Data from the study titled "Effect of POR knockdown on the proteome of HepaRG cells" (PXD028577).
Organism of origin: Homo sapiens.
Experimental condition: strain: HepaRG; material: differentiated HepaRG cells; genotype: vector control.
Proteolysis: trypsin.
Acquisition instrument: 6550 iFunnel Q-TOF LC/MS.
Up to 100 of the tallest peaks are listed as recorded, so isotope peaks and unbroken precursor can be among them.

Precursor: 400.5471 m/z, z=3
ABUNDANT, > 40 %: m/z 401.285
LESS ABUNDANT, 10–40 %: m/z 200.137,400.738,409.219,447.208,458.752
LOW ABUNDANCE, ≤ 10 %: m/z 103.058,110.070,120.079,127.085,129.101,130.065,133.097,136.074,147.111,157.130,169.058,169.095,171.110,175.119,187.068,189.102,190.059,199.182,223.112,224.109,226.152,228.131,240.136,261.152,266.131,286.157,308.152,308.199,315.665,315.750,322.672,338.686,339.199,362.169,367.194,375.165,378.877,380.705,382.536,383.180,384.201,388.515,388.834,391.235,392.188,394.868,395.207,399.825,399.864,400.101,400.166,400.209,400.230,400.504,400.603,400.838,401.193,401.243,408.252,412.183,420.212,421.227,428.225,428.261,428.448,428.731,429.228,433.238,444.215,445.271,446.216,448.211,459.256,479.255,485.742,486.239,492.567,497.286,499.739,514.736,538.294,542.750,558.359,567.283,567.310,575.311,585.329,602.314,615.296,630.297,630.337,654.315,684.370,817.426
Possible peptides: not identified